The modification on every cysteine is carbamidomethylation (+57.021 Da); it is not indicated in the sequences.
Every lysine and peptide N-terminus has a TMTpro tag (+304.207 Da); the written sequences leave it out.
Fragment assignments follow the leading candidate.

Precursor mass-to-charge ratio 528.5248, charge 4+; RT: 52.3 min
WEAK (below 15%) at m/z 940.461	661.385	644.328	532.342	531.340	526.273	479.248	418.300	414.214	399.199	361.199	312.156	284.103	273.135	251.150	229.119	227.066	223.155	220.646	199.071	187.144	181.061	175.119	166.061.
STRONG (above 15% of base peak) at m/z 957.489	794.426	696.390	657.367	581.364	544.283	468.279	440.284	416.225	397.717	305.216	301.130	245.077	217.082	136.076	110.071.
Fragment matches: 175.119 y1 | 416.225 y4 | 544.283 y5 | 657.367 y6 | 794.426 y7 | 397.717 y7^2 | 957.489 y8 | 479.248 y8^2 | 468.279 b1 | 581.364 b2 | 696.390 b3 | 940.461 b5 | 399.199 y4-NH3 | 526.273 y5-H2O | 440.284 a1 | 199.071 internal DT-H2O | 217.082 internal DT | 223.155 internal HL-CO | 227.066 internal DE-H2O | 229.119 internal LD | 245.077 internal DE | 251.150 internal HL | 273.135 internal YH-CO | 301.130 internal YH | 414.214 internal IYH | 110.071 immonium H | 136.076 immonium Y | 305.216 tag ion
ID: YLDEDTIYHLQPSGR
Posterior probability: 99%
Modified residues: only the fixed ones | Chemical formula: C88[13C]7H144N22[15N]2O30 | Theoretical neutral mass: 2110.0656 Da | Precursor mass error: +2.1 ppm | Matched intensity: 89% | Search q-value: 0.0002 | Protein's organism: Homo sapiens | Observed mass: 2110.070 Da | Residues whose order the peaks leave open: E4-D5, T6-I7, P12-G14

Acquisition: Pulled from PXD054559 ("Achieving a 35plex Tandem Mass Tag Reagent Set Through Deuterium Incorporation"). The sample material stems from Homo sapiens. Sample details: material: cells. The peptides result from digestion with trypsin. The spectra were recorded with HCD fragmentation.